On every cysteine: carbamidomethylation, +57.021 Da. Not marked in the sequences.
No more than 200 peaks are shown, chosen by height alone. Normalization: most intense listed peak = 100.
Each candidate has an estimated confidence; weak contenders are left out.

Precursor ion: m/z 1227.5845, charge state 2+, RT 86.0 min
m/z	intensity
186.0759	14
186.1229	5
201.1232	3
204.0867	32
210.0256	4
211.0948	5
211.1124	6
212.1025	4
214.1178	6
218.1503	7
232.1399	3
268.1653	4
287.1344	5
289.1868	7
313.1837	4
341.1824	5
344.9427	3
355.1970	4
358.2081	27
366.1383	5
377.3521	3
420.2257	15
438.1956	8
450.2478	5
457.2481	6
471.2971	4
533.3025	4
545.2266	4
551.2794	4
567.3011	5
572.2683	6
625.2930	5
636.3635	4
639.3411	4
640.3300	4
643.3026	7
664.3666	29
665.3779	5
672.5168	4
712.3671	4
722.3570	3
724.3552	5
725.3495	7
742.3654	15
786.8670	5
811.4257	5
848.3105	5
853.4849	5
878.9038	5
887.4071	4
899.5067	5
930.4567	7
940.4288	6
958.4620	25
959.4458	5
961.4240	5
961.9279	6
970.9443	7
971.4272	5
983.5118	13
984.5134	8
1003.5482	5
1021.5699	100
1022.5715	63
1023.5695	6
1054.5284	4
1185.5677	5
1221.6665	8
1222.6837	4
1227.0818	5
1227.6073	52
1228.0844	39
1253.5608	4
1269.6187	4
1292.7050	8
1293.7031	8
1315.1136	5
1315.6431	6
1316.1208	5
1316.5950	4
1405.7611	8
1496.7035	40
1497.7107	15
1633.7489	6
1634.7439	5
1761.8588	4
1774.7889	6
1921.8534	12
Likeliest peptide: ATLLDGSYHPVDSSEMAFIMAAK
P(correct): 0.90
PTMs: none; Formula: C108H168N26O35S2; Precursor mass error: -2.5 ppm; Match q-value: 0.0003; Measured neutral mass: 2453.154 Da; Residues the ladder does not order: A1-D5, G6-Y8, P10-D12, S13-E15, M16-A17, A22-K23
Marked peaks: 1496.7035 is y14+; 958.4620 is b9+; 420.2257 is y4+; 1497.7107 is y14+ isotope; 1921.8534 is b18+; 970.9443 is y18++; 218.1503 is y2+; 289.1868 is y3+; 1633.7489 is y15+; 961.9279 is b18++ isotope; 1774.7889 is b17+; 878.9038 is b17-H2O++; 961.4240 is b18++; 1185.5677 is y11+; 786.8670 is b15++; 1634.7439 is y15+ isotope; 268.1653 is b3-H2O+; 533.3025 is y5+; 1269.6187 is b12+; 640.3300 is b7-H2O+; 201.1232 is y2-NH3+

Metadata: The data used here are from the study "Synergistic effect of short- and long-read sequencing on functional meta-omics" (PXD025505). The sample: organism: human gut metagenome; material: feces; clinical group: healthy; extract: protein fraction from sequential DNA/RNA/protein extraction, in-gel tryptic digest. The sample was digested using trypsin. Acquired on Q Exactive HF.